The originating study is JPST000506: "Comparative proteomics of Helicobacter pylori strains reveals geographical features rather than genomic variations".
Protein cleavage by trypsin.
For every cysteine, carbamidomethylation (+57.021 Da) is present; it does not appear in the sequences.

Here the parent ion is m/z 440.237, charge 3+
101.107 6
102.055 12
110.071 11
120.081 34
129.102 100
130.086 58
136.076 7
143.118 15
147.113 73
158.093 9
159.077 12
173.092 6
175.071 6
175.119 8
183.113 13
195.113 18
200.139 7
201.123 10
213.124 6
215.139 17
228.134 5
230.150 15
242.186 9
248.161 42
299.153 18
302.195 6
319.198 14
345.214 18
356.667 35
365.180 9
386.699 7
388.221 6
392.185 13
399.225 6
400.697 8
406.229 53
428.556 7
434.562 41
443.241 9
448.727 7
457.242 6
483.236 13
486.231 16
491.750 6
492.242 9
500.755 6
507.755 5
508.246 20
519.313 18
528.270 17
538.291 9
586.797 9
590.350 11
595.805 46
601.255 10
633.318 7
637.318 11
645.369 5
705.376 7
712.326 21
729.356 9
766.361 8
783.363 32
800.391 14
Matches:
  KDRVDDALSATK	very strong
Calculated mass: 1317.6888 Da; Intensity explained: 71%; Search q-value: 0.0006; Measured neutral mass: 1317.689 Da
Annotation: a1 101.107; y1-H2O 129.102; y1-NH3 130.086; y1 147.113; internal SA 159.077; internal AT 173.092; internal LS-H2O 183.113; internal LS 201.123; y2-H2O 230.150; y2 248.161; b5-NH3++ 299.153; y3 319.198; b6-NH3++ 356.667; b6++ 365.180; y4-H2O 388.221; b7-NH3++ 392.185; b7++ 400.697; y4 406.229; precursor-NH3+++ 434.562; b8-NH3++ 448.727; b8++ 457.242; internal DRVD 486.231; b9-H2O++ 491.750; b9-NH3++ 492.242; b9++ 500.755; y5 519.313; y10++ 538.291; b11++ 586.797; y6 590.350; y11++ 595.805; y7 705.376; b6-NH3 712.326; b6 729.356; b7-NH3 783.363; b7 800.391